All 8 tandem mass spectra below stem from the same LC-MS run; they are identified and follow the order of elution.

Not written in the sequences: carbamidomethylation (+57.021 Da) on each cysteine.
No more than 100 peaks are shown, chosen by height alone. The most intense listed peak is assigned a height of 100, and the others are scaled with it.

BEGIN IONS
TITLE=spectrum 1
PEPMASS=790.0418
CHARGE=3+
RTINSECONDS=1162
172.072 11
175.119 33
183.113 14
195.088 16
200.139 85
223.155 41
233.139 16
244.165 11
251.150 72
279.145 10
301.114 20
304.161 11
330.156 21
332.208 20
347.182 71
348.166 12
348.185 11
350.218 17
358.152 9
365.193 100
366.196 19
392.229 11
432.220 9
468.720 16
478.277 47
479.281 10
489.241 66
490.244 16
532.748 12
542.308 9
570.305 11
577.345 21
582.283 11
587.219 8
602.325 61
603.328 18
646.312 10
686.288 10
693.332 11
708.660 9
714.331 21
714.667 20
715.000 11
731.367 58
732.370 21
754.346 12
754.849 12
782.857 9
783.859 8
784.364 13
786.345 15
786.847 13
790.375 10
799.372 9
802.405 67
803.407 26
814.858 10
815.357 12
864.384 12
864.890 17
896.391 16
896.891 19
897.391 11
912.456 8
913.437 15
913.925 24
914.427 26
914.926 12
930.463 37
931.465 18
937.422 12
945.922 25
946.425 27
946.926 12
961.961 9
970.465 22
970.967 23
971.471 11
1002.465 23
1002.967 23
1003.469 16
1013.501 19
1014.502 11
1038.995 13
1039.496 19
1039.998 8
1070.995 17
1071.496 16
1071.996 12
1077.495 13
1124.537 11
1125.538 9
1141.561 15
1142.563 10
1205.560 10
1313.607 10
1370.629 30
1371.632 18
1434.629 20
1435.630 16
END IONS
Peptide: NIHLVYGHGGDQM[+15.9949]QAELGQER (secure)
Mods: oxidation on M13
Precursor error: +0.4 ppm
Share of listed intensity explained: 87%
Cleavages seen: 17 of 20
Residues the ladder does not order: N1-I2, G9-D11
Peak annotations: 175.119 [y1]; 304.161 [y2]; 432.220 [y3]; 489.241 [y4]; 602.325 [y5]; 731.367 [y6]; 802.405 [y7]; 930.463 [y8]; 1077.495 [y9]; 1205.560 [y10]; 1434.629 [y13]; 786.345 [y14++]; 814.858 [y15++]; 896.391 [y16++]; 945.922 [y17++]; 1002.465 [y18++]; 1070.995 [y19++]; 714.331 [y19+++]; 365.193 [b3]; 478.277 [b4]; 577.345 [b5]; 582.283 [b11++]; 646.312 [b12++]; 912.456 [y8-H2O]; 913.437 [y8-NH3]; 1013.501 [y9-CH4SO]; 1141.561 [y10-CH4SO]; 1313.607 [y12-CH4SO]; 1370.629 [y13-CH4SO]; 754.346 [y14-CH4SO++]; 782.857 [y15-CH4SO++]; 864.384 [y16-CH4SO++]; 913.925 [y17-CH4SO++]; 970.465 [y18-CH4SO++]; 1038.995 [y19-CH4SO++]; 347.182 [b3-H2O]; 348.166 [b3-NH3]; 200.139 [a2]; 784.364 [precursor-NH3+++]; 195.088 [internal GH]; 223.155 [internal IH-CO]; 251.150 [internal IH]; 301.114 [internal GDQ]; 350.218 [internal HLV]; 358.152 [internal YGH]; 348.185 [b3-H2O isotope]; 366.196 [b3 isotope]; 479.281 [b4 isotope]; 490.244 [y4 isotope]; 603.328 [y5 isotope]; 714.667 [y19+++ isotope]; 715.000 [y19+++ 2nd isotope]; 732.370 [y6 isotope]; 754.849 [y14-CH4SO++ isotope]; 786.847 [y14++ isotope]; 803.407 [y7 isotope]; 815.357 [y15++ isotope]; 864.890 [y16-CH4SO++ isotope]; 896.891 [y16++ isotope]; 897.391 [y16++ 2nd isotope]; 914.427 [y17-CH4SO++ isotope]; 914.926 [y17-CH4SO++ 2nd isotope]; 931.465 [y8 isotope]; 946.425 [y17++ isotope]; 946.926 [y17++ 2nd isotope]; 970.967 [y18-CH4SO++ isotope]; 971.471 [y18-CH4SO++ 2nd isotope]; 1002.967 [y18++ isotope]; 1003.469 [y18++ 2nd isotope]; 1014.502 [y9-CH4SO isotope]; 1039.496 [y19-CH4SO++ isotope]; 1039.998 [y19-CH4SO++ 2nd isotope]; 1071.496 [y19++ isotope]; 1071.996 [y19++ 2nd isotope]; 1142.563 [y10-CH4SO isotope]; 1371.632 [y13-CH4SO isotope]; 1435.630 [y13 isotope]

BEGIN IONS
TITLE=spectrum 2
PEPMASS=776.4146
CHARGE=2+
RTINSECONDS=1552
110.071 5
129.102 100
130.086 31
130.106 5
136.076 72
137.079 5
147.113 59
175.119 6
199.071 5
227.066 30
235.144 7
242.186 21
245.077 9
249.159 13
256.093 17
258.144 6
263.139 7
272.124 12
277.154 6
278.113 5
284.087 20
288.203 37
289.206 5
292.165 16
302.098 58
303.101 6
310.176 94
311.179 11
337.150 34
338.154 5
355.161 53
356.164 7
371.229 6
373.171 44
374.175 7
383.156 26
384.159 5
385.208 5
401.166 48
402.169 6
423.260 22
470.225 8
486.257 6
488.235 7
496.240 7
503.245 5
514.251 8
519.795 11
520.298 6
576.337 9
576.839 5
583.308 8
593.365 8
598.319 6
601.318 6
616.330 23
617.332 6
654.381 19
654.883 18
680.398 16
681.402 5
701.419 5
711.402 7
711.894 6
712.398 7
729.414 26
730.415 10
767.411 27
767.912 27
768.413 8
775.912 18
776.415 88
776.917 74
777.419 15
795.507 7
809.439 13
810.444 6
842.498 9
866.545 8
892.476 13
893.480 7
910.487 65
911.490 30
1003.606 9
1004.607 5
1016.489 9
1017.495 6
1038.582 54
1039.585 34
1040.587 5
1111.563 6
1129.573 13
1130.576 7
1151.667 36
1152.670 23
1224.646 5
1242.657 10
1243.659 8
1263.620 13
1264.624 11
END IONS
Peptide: EDGVIKTESGLLYK (secure)
Mods: none
Precursor error: -2.9 ppm
Share of listed intensity explained: 79%
Cleavages seen: 13 of 13
Residues the ladder does not order: none
Peak annotations: 147.113 [y1]; 310.176 [y2]; 423.260 [y3]; 593.365 [y5]; 680.398 [y6]; 809.439 [y7]; 910.487 [y8]; 1038.582 [y9]; 519.795 [y9++]; 1151.667 [y10]; 576.337 [y10++]; 654.381 [y12++]; 711.894 [y13++]; 245.077 [b2]; 302.098 [b3]; 401.166 [b4]; 514.251 [b5]; 1016.489 [b10]; 1129.573 [b11]; 1242.657 [b12]; 129.102 [y1-H2O]; 130.086 [y1-NH3]; 292.165 [y2-H2O]; 892.476 [y8-H2O]; 227.066 [b2-H2O]; 284.087 [b3-H2O]; 383.156 [b4-H2O]; 496.240 [b5-H2O]; 1111.563 [b11-H2O]; 1224.646 [b12-H2O]; 373.171 [a4]; 486.257 [a5]; 767.411 [precursor-H2O++]; 776.415 [precursor++]; 242.186 [internal IK]; 249.159 [internal LY-CO]; 258.144 [internal SGL]; 272.124 [internal DGV]; 277.154 [internal LY]; 371.229 [internal SGLL]; 385.208 [internal DGVI]; 136.076 [imm(Y)]; 130.106 [y1-H2O isotope]; 137.079 [imm(Y) isotope]; 303.101 [b3 isotope]; 311.179 [y2 isotope]; 374.175 [a4 isotope]; 384.159 [b4-H2O isotope]; 402.169 [b4 isotope]; 520.298 [y9++ isotope]; 576.839 [y10++ isotope]; 654.883 [y12++ isotope]; 681.402 [y6 isotope]; 712.398 [y13++ isotope]; 767.912 [precursor-H2O++ isotope]; 768.413 [precursor-H2O++ 2nd isotope]; 776.917 [precursor++ isotope]; 777.419 [precursor++ 2nd isotope]; 810.444 [y7 isotope]; 893.480 [y8-H2O isotope]; 911.490 [y8 isotope]; 1017.495 [b10 isotope]; 1039.585 [y9 isotope]; 1040.587 [y9 2nd isotope]; 1130.576 [b11 isotope]; 1152.670 [y10 isotope]; 1243.659 [b12 isotope]

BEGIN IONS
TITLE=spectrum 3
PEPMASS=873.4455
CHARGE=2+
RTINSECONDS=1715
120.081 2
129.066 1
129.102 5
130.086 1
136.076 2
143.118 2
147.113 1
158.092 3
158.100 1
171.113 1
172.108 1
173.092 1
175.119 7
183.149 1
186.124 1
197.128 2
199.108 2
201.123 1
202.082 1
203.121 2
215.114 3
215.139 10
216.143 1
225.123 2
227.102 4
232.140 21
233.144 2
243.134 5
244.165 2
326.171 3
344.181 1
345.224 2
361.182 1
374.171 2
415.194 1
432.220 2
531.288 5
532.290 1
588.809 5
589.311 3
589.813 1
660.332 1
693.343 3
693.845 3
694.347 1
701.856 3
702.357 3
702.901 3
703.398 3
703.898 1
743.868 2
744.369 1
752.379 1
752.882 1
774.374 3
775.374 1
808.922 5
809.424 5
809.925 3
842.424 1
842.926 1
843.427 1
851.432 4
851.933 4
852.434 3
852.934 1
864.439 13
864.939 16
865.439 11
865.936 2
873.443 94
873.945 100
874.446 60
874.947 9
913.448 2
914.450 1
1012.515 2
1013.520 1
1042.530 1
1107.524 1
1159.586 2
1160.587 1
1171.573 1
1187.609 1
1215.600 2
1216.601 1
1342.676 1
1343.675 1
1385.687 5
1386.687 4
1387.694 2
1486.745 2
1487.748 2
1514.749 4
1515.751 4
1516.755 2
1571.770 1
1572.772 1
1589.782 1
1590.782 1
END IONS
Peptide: EITPEFVRNEVAEGR (secure)
Mods: none
Precursor error: +1.2 ppm
Share of listed intensity explained: 86%
Cleavages seen: 11 of 14
Residues the ladder does not order: P4-E5, F6-R8
Peak annotations: 175.119 [y1]; 232.140 [y2]; 361.182 [y3]; 432.220 [y4]; 531.288 [y5]; 660.332 [y6]; 774.374 [y7]; 588.809 [y10++]; 701.856 [y12++]; 752.379 [y13++]; 808.922 [y14++]; 243.134 [b2]; 344.181 [b3]; 1215.600 [b10]; 1514.749 [b13]; 1571.770 [b14]; 158.092 [y1-NH3]; 215.114 [y2-NH3]; 415.194 [y4-NH3]; 913.448 [y8-NH3]; 1012.515 [y9-NH3]; 1159.586 [y10-NH3]; 743.868 [y13-NH3++]; 225.123 [b2-H2O]; 326.171 [b3-H2O]; 215.139 [a2]; 1187.609 [a10]; 1486.745 [a13]; 864.439 [precursor-H2O++]; 864.939 [precursor-NH3++]; 873.443 [precursor++]; 143.118 [internal VA-CO]; 171.113 [internal VA]; 199.108 [internal TP]; 227.102 [internal PE]; 374.171 [internal PEF]; 532.290 [internal EFVR]; 120.081 [imm(F)]; 216.143 [a2 isotope]; 233.144 [y2 isotope]; 589.311 [y10++ isotope]; 589.813 [y10++ 2nd isotope]; 702.357 [y12++ isotope]; 744.369 [y13-NH3++ isotope]; 752.882 [y13++ isotope]; 775.374 [y7 isotope]; 809.424 [y14++ isotope]; 809.925 [y14++ 2nd isotope]; 865.439 [precursor-NH3++ isotope]; 865.936 [precursor-NH3++ 2nd isotope]; 873.945 [precursor++ isotope]; 874.446 [precursor++ 2nd isotope]; 874.947 [precursor++ 3rd isotope]; 914.450 [y8-NH3 isotope]; 1013.520 [y9-NH3 isotope]; 1160.587 [y10-NH3 isotope]; 1216.601 [b10 isotope]; 1487.748 [a13 isotope]; 1515.751 [b13 isotope]; 1516.755 [b13 2nd isotope]; 1572.772 [b14 isotope]

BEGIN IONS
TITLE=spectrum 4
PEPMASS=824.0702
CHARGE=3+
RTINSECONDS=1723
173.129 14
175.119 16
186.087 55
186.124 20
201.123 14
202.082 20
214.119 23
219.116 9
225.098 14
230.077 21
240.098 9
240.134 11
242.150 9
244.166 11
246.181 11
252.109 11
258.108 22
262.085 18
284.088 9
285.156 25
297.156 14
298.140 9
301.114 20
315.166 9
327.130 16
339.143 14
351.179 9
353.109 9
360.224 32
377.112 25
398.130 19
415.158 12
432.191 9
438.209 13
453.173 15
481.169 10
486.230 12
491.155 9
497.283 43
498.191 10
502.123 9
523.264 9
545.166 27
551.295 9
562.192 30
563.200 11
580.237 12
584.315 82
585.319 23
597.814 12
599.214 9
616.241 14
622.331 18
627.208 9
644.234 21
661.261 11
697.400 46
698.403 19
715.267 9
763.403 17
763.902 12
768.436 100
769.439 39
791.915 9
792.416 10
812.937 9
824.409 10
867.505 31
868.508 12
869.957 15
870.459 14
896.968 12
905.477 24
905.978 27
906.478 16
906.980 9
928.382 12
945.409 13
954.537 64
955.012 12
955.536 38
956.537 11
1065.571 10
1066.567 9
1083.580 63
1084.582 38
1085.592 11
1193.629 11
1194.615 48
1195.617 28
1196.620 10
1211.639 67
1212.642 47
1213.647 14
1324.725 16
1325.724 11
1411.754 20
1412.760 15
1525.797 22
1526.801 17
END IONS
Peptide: ANDNM[+15.9949]VANVNSIQESVALSHNVK (secure)
Mods: oxidation on M5
Precursor error: -1.2 ppm
Share of listed intensity explained: 88%
Cleavages seen: 20 of 22
Residues the ladder does not order: A1-N2, V22-K23
Peak annotations: 246.181 [y2]; 360.224 [y3]; 497.283 [y4]; 584.315 [y5]; 697.400 [y6]; 768.436 [y7]; 867.505 [y8]; 954.537 [y9]; 1083.580 [y10]; 1211.639 [y11]; 1324.725 [y12]; 1411.754 [y13]; 1525.797 [y14]; 763.403 [y14++]; 812.937 [y15++]; 869.957 [y16++]; 905.477 [y17++]; 955.012 [y18++]; 186.087 [b2]; 301.114 [b3]; 415.158 [b4]; 562.192 [b5]; 661.261 [b6]; 945.409 [b9]; 1065.571 [y10-H2O]; 1193.629 [y11-H2O]; 1194.615 [y11-NH3]; 597.814 [y11-NH3++]; 896.968 [y17-NH3++]; 284.088 [b3-NH3]; 398.130 [b4-NH3]; 498.191 [b5-CH4SO]; 545.166 [b5-NH3]; 644.234 [b6-NH3]; 715.267 [b7-NH3]; 928.382 [b9-NH3]; 173.129 [internal SI-CO]; 186.124 [internal NV-CO]; 201.123 [internal SI]; 202.082 [internal NS]; 214.119 [internal NV]; 225.098 [internal SH]; 230.077 [internal ND]; 240.098 [internal QE-H2O]; 242.150 [internal IQ]; 252.109 [internal HN]; 258.108 [internal QE]; 262.085 [internal NM[+15.9949]]; 285.156 [internal VAN]; 297.156 [internal NSI-H2O]; 315.166 [internal NSI]; 339.143 [internal SHN]; 351.179 [internal HNV]; 377.112 [internal DNM[+15.9949]]; 432.191 [internal NM[+15.9949]VA]; 438.209 [internal SHNV]; 491.155 [internal NDNM[+15.9949]]; 563.200 [b5 isotope]; 585.319 [y5 isotope]; 698.403 [y6 isotope]; 763.902 [y14++ isotope]; 769.439 [y7 isotope]; 868.508 [y8 isotope]; 870.459 [y16++ isotope]; 905.978 [y17++ isotope]; 906.478 [y17++ 2nd isotope]; 906.980 [y17++ 3rd isotope]; 955.536 [y9 isotope]; 956.537 [y9 2nd isotope]; 1066.567 [y10-H2O isotope]; 1084.582 [y10 isotope]; 1085.592 [y10 2nd isotope]; 1195.617 [y11-NH3 isotope]; 1196.620 [y11-NH3 2nd isotope]; 1212.642 [y11 isotope]; 1213.647 [y11 2nd isotope]; 1325.724 [y12 isotope]; 1412.760 [y13 isotope]; 1526.801 [y14 isotope]

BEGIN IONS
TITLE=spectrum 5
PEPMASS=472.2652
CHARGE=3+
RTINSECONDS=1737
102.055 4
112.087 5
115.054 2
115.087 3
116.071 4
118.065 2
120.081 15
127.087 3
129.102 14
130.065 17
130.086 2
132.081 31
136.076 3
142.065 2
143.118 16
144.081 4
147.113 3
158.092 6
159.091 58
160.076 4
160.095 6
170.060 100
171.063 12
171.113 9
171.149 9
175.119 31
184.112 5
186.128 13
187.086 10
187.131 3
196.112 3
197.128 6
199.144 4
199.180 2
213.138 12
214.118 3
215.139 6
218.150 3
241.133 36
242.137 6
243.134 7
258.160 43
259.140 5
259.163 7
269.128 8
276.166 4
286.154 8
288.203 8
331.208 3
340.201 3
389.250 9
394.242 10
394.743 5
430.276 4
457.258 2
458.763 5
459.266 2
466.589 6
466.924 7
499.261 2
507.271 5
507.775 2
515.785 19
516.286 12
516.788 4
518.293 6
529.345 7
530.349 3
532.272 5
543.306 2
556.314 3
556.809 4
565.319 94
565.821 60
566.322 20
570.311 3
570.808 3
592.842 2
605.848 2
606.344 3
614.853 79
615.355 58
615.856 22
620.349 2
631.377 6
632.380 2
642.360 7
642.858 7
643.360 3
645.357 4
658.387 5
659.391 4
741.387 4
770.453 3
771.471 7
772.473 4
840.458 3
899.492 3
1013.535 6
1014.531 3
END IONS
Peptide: WVVNERLELTR (secure)
Mods: none
Precursor error: +0.7 ppm
Share of listed intensity explained: 61%
Cleavages seen: 10 of 10
Residues the ladder does not order: none
Peak annotations: 175.119 [y1]; 276.166 [y2]; 389.250 [y3]; 518.293 [y4]; 631.377 [y5]; 394.242 [y6++]; 458.763 [y7++]; 515.785 [y8++]; 565.319 [y9++]; 614.853 [y10++]; 286.154 [b2]; 499.261 [b4]; 570.311 [b9++]; 158.092 [y1-NH3]; 259.140 [y2-NH3]; 770.453 [y6-NH3]; 899.492 [y7-NH3]; 1013.535 [y8-NH3]; 507.271 [y8-NH3++]; 556.314 [y9-H2O++]; 556.809 [y9-NH3++]; 605.848 [y10-H2O++]; 606.344 [y10-NH3++]; 258.160 [a2]; 466.589 [precursor-NH3+++]; 171.149 [internal VV-CO]; 197.128 [internal LT-H2O]; 199.144 [internal VV]; 214.118 [internal VN]; 215.139 [internal LT]; 243.134 [internal LE]; 102.055 [imm(E)]; 112.087 [imm(R-NH3)]; 159.091 [imm(W)]; 160.095 [imm(W) isotope]; 259.163 [a2 isotope]; 394.743 [y6++ isotope]; 459.266 [y7++ isotope]; 466.924 [precursor-NH3+++ isotope]; 507.775 [y8-NH3++ isotope]; 516.286 [y8++ isotope]; 516.788 [y8++ 2nd isotope]; 565.821 [y9++ isotope]; 566.322 [y9++ 2nd isotope]; 570.808 [b9++ isotope]; 615.355 [y10++ isotope]; 615.856 [y10++ 2nd isotope]; 632.380 [y5 isotope]; 1014.531 [y8-NH3 isotope]
Likely also present: AVLEVVGVR, 2+, precursor 471.29. Ions: 171.113 [b2]; 331.208 [y3]; 430.276 [y4]; 529.345 [y5]; 658.387 [y6]; 771.471 [y7]

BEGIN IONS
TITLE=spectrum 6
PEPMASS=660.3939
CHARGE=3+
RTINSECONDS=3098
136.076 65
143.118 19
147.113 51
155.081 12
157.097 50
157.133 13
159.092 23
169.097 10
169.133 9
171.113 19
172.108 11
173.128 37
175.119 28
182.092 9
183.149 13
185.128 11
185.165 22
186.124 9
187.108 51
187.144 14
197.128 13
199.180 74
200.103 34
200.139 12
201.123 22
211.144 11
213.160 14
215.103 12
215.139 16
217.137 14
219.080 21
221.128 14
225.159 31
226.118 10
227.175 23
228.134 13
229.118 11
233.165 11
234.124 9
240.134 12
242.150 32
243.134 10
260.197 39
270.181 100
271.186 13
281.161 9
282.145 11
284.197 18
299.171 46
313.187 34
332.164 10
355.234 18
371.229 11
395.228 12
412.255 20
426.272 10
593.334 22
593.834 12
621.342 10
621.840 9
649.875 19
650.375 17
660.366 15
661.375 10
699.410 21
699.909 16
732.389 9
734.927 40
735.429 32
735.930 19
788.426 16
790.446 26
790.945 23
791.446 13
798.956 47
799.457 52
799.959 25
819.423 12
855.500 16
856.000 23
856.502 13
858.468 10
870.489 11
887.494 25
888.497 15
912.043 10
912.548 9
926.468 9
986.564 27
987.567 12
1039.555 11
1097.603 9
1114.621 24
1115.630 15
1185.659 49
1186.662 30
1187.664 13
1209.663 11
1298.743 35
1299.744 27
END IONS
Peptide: GVLIQAVIAQVVQRDEIK (secure)
Mods: none
Precursor error: +1.2 ppm
Share of listed intensity explained: 55%
Cleavages seen: 13 of 17
Residues the ladder does not order: G1-V2, Q13-E16
Peak annotations: 147.113 [y1]; 260.197 [y2]; 788.426 [y6]; 887.494 [y7]; 986.564 [y8]; 1114.621 [y9]; 1185.659 [y10]; 593.334 [y10++]; 1298.743 [y11]; 649.875 [y11++]; 699.410 [y12++]; 734.927 [y13++]; 798.956 [y14++]; 855.500 [y15++]; 912.043 [y16++]; 157.097 [b2]; 270.181 [b3]; 371.229 [y3-H2O]; 1097.603 [y9-NH3]; 790.446 [y14-NH3++]; 284.197 [internal AVI]; 299.171 [internal QAV]; 313.187 [internal IQA]; 355.234 [internal LIQ]; 412.255 [internal IQAV]; 426.272 [internal LIQA]; 271.186 [b3 isotope]; 593.834 [y10++ isotope]; 650.375 [y11++ isotope]; 699.909 [y12++ isotope]; 735.429 [y13++ isotope]; 735.930 [y13++ 2nd isotope]; 790.945 [y14-NH3++ isotope]; 791.446 [y14-NH3++ 2nd isotope]; 799.457 [y14++ isotope]; 799.959 [y14++ 2nd isotope]; 856.000 [y15++ isotope]; 856.502 [y15++ 2nd isotope]; 888.497 [y7 isotope]; 912.548 [y16++ isotope]; 987.567 [y8 isotope]; 1115.630 [y9 isotope]; 1186.662 [y10 isotope]; 1187.664 [y10 2nd isotope]; 1299.744 [y11 isotope]

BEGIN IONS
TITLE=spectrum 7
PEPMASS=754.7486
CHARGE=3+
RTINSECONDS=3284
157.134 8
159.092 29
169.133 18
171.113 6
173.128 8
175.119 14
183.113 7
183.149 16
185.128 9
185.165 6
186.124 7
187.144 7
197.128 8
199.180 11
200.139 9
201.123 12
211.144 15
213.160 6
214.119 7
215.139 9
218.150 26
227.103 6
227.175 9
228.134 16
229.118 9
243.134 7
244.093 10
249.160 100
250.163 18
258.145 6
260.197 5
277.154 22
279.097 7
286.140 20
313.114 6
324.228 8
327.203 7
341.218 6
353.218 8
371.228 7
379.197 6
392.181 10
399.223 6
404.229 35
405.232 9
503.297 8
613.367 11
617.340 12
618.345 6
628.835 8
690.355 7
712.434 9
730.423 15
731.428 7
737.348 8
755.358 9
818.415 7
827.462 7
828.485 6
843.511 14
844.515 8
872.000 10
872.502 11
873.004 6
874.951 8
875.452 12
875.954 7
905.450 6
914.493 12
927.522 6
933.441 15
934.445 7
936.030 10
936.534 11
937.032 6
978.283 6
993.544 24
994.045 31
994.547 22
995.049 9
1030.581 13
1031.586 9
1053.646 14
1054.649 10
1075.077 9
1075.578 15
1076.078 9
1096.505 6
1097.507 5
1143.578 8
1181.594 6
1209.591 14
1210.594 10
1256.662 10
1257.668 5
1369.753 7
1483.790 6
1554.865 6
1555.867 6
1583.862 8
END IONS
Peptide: LYDQSIFRGEPLLLNVWAK (secure)
Mods: none
Precursor error: +1.4 ppm
Share of listed intensity explained: 54%
Cleavages seen: 12 of 18
Residues the ladder does not order: I6-E10, P11-L12, A18-K19
Peak annotations: 218.150 [y2]; 404.229 [y3]; 503.297 [y4]; 617.340 [y5]; 730.423 [y6]; 843.511 [y7]; 1053.646 [y9]; 828.485 [y14++]; 872.000 [y15++]; 936.030 [y16++]; 993.544 [y17++]; 1075.077 [y18++]; 277.154 [b2]; 392.181 [b3]; 1209.591 [b10]; 200.139 [y2-H2O]; 201.123 [y2-NH3]; 927.522 [y16-NH3++]; 249.160 [a2]; 1181.594 [a10]; 324.228 [internal PLL]; 327.203 [internal LNV]; 341.218 [internal LLN]; 159.092 [imm(W)]; 250.163 [a2 isotope]; 405.232 [y3 isotope]; 618.345 [y5 isotope]; 731.428 [y6 isotope]; 844.515 [y7 isotope]; 872.502 [y15++ isotope]; 873.004 [y15++ 2nd isotope]; 936.534 [y16++ isotope]; 937.032 [y16++ 2nd isotope]; 994.045 [y17++ isotope]; 994.547 [y17++ 2nd isotope]; 995.049 [y17++ 3rd isotope]; 1054.649 [y9 isotope]; 1075.578 [y18++ isotope]; 1076.078 [y18++ 2nd isotope]; 1210.594 [b10 isotope]

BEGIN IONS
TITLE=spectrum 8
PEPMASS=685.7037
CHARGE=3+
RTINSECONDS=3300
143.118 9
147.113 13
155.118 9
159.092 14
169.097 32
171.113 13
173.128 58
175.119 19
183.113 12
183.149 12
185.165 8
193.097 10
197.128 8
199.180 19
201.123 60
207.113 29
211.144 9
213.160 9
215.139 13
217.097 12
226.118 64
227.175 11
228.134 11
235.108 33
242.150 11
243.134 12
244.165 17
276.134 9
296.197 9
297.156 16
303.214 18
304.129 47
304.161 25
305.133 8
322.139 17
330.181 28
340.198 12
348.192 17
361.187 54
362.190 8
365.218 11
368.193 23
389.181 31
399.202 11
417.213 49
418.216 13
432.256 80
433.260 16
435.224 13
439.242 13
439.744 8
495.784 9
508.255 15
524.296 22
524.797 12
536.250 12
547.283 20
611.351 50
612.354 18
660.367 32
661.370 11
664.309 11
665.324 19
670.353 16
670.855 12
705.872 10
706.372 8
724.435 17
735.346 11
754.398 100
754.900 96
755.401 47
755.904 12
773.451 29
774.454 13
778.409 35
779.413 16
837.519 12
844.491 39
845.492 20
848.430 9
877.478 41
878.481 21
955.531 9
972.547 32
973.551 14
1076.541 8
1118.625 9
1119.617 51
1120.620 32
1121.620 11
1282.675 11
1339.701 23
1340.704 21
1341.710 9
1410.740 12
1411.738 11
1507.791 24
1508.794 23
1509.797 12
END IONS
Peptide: LSFSIPAGYFQAILDERK (secure)
Mods: none
Precursor error: +2.7 ppm
Share of listed intensity explained: 68%
Cleavages seen: 16 of 17
Residues the ladder does not order: L1-S2
Peak annotations: 147.113 [y1]; 303.214 [y2]; 432.256 [y3]; 547.283 [y4]; 660.367 [y5]; 773.451 [y6]; 844.491 [y7]; 972.547 [y8]; 1119.617 [y9]; 1282.675 [y10]; 1339.701 [y11]; 670.353 [y11++]; 1410.740 [y12]; 705.872 [y12++]; 1507.791 [y13]; 754.398 [y13++]; 201.123 [b2]; 348.192 [b3]; 435.224 [b4]; 183.113 [b2-H2O]; 330.181 [b3-H2O]; 417.213 [b4-H2O]; 173.128 [a2]; 169.097 [internal PA]; 183.149 [internal IP-CO]; 199.180 [internal IL-CO]; 207.113 [internal SF-CO]; 211.144 [internal IP]; 217.097 [internal SF-H2O]; 226.118 [internal PAG]; 227.175 [internal IL]; 235.108 [internal SF]; 276.134 [internal FQ]; 304.129 [internal SFS-H2O]; 322.139 [internal SFS]; 389.181 [internal PAGY]; 536.250 [internal PAGYF]; 664.309 [internal PAGYFQ]; 305.133 [internal SFS-H2O isotope]; 418.216 [b4-H2O isotope]; 433.260 [y3 isotope]; 661.370 [y5 isotope]; 670.855 [y11++ isotope]; 706.372 [y12++ isotope]; 754.900 [y13++ isotope]; 755.401 [y13++ 2nd isotope]; 755.904 [y13++ 3rd isotope]; 774.454 [y6 isotope]; 845.492 [y7 isotope]; 973.551 [y8 isotope]; 1120.620 [y9 isotope]; 1121.620 [y9 2nd isotope]; 1340.704 [y11 isotope]; 1341.710 [y11 2nd isotope]; 1411.738 [y12 isotope]; 1508.794 [y13 isotope]; 1509.797 [y13 2nd isotope]
Likely also present: HVLEADLVIGAVLIPGAAAPK, 3+, precursor 685.41. Ions: 244.165 [y2]; 611.351 [y7]; 665.324 [b6]; 724.435 [y8]; 778.409 [b7]; 837.519 [y9]; 877.478 [b8]; 1118.625 [b11]

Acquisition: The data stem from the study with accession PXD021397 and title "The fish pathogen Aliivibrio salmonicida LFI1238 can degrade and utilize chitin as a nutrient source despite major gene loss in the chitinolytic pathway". The sample comes from Aliivibrio salmonicida LFI1238. Sample details: strain: LFI1238; medium: minimal medium with 1% beta-chitin as sole carbon source; time: mid-exponential phase. enzyme=trypsin. The instrument in this experiment was Q Exactive; ions were fragmented by HCD.